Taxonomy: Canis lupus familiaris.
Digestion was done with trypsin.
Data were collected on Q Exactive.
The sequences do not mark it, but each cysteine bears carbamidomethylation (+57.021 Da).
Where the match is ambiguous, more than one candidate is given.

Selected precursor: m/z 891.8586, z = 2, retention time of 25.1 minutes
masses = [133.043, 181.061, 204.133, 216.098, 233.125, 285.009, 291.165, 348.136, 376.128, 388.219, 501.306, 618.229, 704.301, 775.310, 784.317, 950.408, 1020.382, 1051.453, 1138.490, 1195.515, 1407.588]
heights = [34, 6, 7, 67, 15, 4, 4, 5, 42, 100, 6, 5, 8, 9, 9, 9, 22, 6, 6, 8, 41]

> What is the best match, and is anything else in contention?
SQCPDGSTCCELPSGK 99%

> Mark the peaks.
133.043 [immonium C(cam)], 204.133 [y(2)], 216.098 [b(2)], 291.165 [y(3)], 348.136 [a(3)], 376.128 [b(3)], 388.219 [y(4)], 501.306 [y(5)], 704.301 [y(13)++], 775.310 [y(14)-H2O++], 784.317 [y(14)++], 950.408 [y(8)], 1051.453 [y(9)], 1138.490 [y(10)], 1195.515 [y(11)], 1407.588 [y(13)]

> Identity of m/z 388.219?
The peak at m/z 388.219 is y(4): the last 4 residues (PSGK), charge 1+.

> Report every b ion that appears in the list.
b2 and b3.